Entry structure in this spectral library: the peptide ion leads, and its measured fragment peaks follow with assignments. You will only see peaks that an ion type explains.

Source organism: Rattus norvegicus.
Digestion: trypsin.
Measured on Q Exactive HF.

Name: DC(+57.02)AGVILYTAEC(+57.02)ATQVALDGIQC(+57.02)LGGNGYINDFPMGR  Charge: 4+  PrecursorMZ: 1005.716
MZ = 120.081 y = 16 annotation = immonium F
MZ = 136.076 y = 21 annotation = immonium Y
MZ = 175.119 y = 12 annotation = y1
MZ = 230.114 y = 10 annotation = int(TQ)
MZ = 232.141 y = 12 annotation = y2
MZ = 276.065 y = 18 annotation = b2
MZ = 289.097 y = 11 annotation = int(QC(+57.02))
MZ = 347.102 y = 14 annotation = b3
MZ = 357.177 y = 10 annotation = int(ALDG)
MZ = 404.123 y = 41 annotation = b4
MZ = 460.234 y = 100 annotation = y4
MZ = 475.197 y = 22 annotation = a5
MZ = 503.192 y = 56 annotation = b5
MZ = 607.302 y = 79 annotation = y5
MZ = 616.276 y = 36 annotation = b6
MZ = 722.330 y = 20 annotation = y6
MZ = 729.360 y = 24 annotation = b7
MZ = 836.372 y = 75 annotation = y7
MZ = 892.429 y = 10 annotation = b8
MZ = 949.456 y = 59 annotation = y8
MZ = 1112.522 y = 20 annotation = y9
MZ = 1169.539 y = 40 annotation = y10
MZ = 1283.582 y = 15 annotation = y11
MZ = 1340.605 y = 28 annotation = y12
MZ = 1380.605 y = 21 annotation = y13-NH3
MZ = 1397.627 y = 92 annotation = y13
MZ = 1510.714 y = 26 annotation = y14
MZ = 1670.744 y = 26 annotation = y15
MZ = 1798.788 y = 14 annotation = y16
Estimated confidence: 99%

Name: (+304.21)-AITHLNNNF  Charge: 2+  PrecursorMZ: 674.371
MZ = 110.071 y = 86 annotation = immonium H
MZ = 120.081 y = 5 annotation = immonium F
MZ = 229.093 y = 12 annotation = int(NN)
MZ = 305.215 y = 6 annotation = intact tag
MZ = 376.252 y = 19 annotation = b1
MZ = 477.788 y = 24 annotation = b6²⁺
MZ = 489.336 y = 30 annotation = b2
MZ = 526.296 y = 6 annotation = b7-NH3²⁺
MZ = 534.810 y = 15 annotation = b7²⁺
MZ = 572.373 y = 23 annotation = b3-H2O
MZ = 583.318 y = 7 annotation = b8-NH3²⁺
MZ = 590.383 y = 90 annotation = b3
MZ = 591.831 y = 5 annotation = b8²⁺
MZ = 699.448 y = 38 annotation = a4
MZ = 709.432 y = 27 annotation = b4-H2O
MZ = 727.443 y = 100 annotation = b4
MZ = 741.332 y = 5 annotation = y6-NH3
MZ = 812.532 y = 8 annotation = a5
MZ = 840.526 y = 26 annotation = b5
MZ = 1347.741 y = 5 annotation = precursor
Estimated confidence: 99%